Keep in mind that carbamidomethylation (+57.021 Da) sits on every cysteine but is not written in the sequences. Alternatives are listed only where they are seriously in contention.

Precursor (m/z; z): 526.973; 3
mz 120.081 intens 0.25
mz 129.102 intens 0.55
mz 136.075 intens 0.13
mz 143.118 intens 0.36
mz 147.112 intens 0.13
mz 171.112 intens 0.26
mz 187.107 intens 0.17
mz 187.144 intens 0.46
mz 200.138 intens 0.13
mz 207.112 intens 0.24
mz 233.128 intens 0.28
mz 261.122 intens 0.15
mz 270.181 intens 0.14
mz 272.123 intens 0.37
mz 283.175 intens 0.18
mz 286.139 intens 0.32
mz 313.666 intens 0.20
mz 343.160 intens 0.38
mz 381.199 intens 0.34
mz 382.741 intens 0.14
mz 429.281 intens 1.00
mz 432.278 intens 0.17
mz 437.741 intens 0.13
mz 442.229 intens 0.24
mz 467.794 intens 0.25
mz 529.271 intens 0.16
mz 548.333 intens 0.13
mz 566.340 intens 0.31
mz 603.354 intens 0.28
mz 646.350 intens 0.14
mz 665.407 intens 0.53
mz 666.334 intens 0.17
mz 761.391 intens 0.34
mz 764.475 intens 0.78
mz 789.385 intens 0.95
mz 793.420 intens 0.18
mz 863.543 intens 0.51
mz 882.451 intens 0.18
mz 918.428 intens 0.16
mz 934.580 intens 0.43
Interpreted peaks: 147.112 [y1]; 429.281 [y4]; 566.340 [y5]; 665.407 [y6]; 764.475 [y7]; 382.741 [y7^2]; 863.543 [y8]; 432.278 [y8^2]; 934.580 [y9]; 467.794 [y9^2]; 603.354 [y12^2]; 261.122 [b2]; 129.102 [y1-H2O]; 233.128 [a2]; 143.118 [internal-LG-CO]; 171.112 [internal-LG]; 270.181 [internal-VAV]; 272.123 [internal-GDV]; 283.175 [internal-PGK]; 286.139 [internal-LGD]; 343.160 [internal-GDVA]; 136.075 [imm(Y)]
Best candidate: PYLGDVAVVVHPGKK, probability 98%
PTMs: none
Formula: C74H119N19O19
Calculated monoisotopic mass: 1577.8930 Da
Backbone bonds with an ion: 9 of 14
Protein: Dihydropyrimidinase-related protein 5 (DPYSL5, Q9BPU6)
Residues whose order the peaks leave open: P1-Y2, G4-V6, P12-K14

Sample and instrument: The sample derives from Homo sapiens. Fragmentation mode: HCD.